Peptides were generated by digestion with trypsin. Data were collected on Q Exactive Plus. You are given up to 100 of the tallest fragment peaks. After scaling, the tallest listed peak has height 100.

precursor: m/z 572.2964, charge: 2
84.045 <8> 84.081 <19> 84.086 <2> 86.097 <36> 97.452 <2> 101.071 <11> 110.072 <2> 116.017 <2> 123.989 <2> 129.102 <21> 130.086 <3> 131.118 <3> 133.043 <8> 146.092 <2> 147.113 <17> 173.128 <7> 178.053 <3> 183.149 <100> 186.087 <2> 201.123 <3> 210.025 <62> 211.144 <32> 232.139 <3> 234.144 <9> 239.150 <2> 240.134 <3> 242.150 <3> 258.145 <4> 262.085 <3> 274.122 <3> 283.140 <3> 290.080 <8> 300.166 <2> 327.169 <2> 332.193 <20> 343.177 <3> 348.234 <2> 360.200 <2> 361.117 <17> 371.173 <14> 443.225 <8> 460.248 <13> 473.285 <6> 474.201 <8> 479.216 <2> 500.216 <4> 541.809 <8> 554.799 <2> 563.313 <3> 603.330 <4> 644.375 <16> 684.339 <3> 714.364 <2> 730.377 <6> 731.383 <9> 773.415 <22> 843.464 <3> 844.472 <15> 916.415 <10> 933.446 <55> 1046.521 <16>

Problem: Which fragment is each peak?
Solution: y1 (147.11), y3 (332.19), y4 (460.25), y6 (644.38), y7 (773.42), y8 (933.45), y9 (1046.52), b2 (211.14), b3 (371.17), b4 (500.22), b6 (684.34), y1-18 (129.10), y1-17 (130.09), y2-17 (258.15), y4-17 (443.23), y8-17 (916.42), a2 (183.15), a3 (343.18), internal-QG (186.09), internal-LQ (242.15), internal-C[Carbamidomethyl]E-28 (262.09), internal-LC[Carbamidomethyl] (274.12), internal-C[Carbamidomethyl]E (290.08), internal-C[Carbamidomethyl]EA (361.12), internal-LC[Carbamidomethyl]EA (474.20), imm. E-18 (84.05), imm. K-17 (84.08), imm. L/I (86.10), imm. Q (101.07), imm. C(cam) (133.04)

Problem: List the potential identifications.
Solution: PLC[Carbamidomethyl]EALQGQK
Est. probability: 99%

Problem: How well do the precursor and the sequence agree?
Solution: Calc. m/z 572.2950, error +2.5 ppm.